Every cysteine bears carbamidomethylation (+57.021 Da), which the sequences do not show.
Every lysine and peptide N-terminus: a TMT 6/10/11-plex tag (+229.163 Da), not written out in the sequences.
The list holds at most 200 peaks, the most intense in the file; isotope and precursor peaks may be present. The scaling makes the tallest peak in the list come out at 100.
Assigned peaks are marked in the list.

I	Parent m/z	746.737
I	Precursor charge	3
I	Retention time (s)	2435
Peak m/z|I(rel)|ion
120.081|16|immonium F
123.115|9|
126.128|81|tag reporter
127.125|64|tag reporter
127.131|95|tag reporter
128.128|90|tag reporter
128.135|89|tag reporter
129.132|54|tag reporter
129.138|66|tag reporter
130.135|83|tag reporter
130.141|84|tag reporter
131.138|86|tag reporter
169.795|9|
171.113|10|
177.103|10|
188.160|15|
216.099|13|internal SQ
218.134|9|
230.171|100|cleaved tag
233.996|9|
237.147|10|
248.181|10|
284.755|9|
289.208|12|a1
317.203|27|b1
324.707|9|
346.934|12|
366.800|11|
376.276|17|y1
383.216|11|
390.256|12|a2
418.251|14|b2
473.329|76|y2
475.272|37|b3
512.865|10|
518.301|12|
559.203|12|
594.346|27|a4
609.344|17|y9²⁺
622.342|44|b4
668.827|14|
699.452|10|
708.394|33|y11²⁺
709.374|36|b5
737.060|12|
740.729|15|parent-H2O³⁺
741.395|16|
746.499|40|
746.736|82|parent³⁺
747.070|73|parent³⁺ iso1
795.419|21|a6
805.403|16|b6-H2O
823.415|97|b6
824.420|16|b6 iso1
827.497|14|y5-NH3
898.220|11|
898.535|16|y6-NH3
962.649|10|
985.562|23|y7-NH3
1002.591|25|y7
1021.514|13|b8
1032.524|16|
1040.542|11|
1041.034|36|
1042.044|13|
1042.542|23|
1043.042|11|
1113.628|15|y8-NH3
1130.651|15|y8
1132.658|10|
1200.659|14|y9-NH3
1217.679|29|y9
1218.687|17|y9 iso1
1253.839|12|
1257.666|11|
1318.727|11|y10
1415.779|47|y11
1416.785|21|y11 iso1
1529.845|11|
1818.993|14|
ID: STGFSNPTSQSASQRPK
Assignment confidence: 99%
Theoretical neutral mass: 2237.1806 Da; Cleavages seen: 12 of 16; Species: Mus musculus; Precursor neutral mass: 2237.189 Da

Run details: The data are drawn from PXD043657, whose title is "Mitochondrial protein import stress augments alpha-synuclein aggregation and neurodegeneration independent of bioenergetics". This sample is of Mus musculus origin. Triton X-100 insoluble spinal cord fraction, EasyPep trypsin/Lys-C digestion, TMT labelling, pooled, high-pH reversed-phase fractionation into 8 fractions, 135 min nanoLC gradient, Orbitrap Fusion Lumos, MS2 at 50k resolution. Recorded for this sample: material: spinal cord, Triton X-100 insoluble fraction; extract: 0.5% Triton X-100 insoluble fraction. Digested with trypsin. Run on Orbitrap Fusion Lumos.